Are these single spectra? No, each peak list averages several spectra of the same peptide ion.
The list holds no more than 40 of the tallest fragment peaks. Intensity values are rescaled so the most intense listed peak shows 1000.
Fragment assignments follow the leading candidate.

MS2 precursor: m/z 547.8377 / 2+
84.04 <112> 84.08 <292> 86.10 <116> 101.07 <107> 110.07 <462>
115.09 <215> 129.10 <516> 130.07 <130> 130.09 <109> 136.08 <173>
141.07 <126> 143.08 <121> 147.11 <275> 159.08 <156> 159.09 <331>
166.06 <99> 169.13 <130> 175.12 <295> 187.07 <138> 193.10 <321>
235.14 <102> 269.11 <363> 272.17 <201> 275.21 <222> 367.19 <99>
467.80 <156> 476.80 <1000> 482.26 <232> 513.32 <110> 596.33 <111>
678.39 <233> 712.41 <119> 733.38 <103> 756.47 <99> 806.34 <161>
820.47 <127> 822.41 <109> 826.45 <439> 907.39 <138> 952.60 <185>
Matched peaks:
- y1 +K, 147.11
- y2 +K, 275.21
- y6, 756.47
- y8 +PV, 952.60
- y8^2, 476.80
- b2 +AA, 143.08
- b8, 820.47
- y1-18, 129.10
- y1-17, 130.09
- a2, 115.09
- int PVIRPN(deam), 678.39
- K-17 immonium, 84.08
- L/I immonium, 86.10
Best hit: AAPVIRPN(deam)KK (0.90)
Calculated mass: 1093.6608 Da | From protein: Transcription antitermination protein NusB (nusB, P0A780) | Residues whose order the peaks leave open: P3-V4, I5-N8

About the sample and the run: The sample originates from Escherichia coli. Acquired with HCD fragmentation.